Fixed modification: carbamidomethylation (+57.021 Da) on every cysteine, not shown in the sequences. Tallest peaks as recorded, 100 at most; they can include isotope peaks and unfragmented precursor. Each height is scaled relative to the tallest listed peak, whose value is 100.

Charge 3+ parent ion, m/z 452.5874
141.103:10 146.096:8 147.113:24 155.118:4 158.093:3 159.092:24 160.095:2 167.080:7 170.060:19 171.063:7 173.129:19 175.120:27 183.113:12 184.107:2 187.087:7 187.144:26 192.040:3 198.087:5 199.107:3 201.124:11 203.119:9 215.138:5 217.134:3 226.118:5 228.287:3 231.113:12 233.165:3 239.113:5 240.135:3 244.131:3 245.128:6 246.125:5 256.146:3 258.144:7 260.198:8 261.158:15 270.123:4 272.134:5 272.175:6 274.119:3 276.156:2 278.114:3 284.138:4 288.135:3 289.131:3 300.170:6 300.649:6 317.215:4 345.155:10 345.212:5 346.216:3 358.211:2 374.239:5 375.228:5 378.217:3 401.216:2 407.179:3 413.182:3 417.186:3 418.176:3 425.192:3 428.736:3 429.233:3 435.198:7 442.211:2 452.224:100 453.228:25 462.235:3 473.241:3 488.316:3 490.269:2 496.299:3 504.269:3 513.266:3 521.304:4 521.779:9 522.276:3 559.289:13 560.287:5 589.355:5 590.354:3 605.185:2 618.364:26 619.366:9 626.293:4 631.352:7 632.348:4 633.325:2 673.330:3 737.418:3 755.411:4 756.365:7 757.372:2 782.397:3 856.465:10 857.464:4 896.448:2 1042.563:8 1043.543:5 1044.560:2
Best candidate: VTLWTHPFINK
Confidence: confident, 99%
PTMs: none | Chemical formula: C66H98N16O15 | Calculated mass: 1354.7398 Da | Protein match: Uncharacterized protein (A0A8R1WJM9) | Observed mass: 1354.740 Da
Ion assignments: y1 = 147.113, imm(W) = 159.092, imm(W) M+1 = 160.095, a2 = 173.129, b2-H2O = 183.113, b2 = 201.124, y2-NH3 = 244.131, y2 = 261.158, y3 = 374.239, y6++ = 378.217, int. WTH = 425.192, y7++ = 428.736, y8-NH3++ = 513.266, y4 = 521.304, y8++ = 521.779, y5 = 618.364, y5 M+1 = 619.366, y6 = 755.411, y7 = 856.465, y7 M+1 = 857.464, y8 = 1042.563

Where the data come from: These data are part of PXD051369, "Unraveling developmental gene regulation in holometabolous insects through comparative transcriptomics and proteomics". Sample from Bombyx mori. The sample: material: whole animal; time: pupa, day 3 post-pupation; stage: pupa. Digestion: trypsin. These are HCD spectra acquired on Orbitrap Exploris 480.